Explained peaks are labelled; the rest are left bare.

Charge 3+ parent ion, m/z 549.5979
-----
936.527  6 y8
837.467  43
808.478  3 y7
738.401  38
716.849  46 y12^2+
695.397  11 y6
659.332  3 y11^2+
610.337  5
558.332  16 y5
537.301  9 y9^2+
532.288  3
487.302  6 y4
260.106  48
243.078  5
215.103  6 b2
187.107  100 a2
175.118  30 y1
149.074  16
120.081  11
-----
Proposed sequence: DVDDEHQLHAALQR (good)
PTMs: none; Calculated mass: 1645.7808 Da; Mass error: -5.4 ppm; Share of listed intensity explained: 58%; Bonds covered: 9 of 13; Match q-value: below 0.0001; From protein: Sensory box protein (PP_2258, Q88KN2); Organism: Pseudomonas putida; Measured neutral mass: 1645.772 Da; Order taken from the database: D1-V2, D4-E5, A11-Q13

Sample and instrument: Origin (species): Pseudomonas putida KT2440. Sample conditions: strain: PaW85 (KT2440 isogenic); material: whole cells; genotype: wild type; medium: M9 glucose + casamino acids; time: mid-log phase. Proteins were digested with trypsin. These spectra were measured on LTQ Orbitrap XL.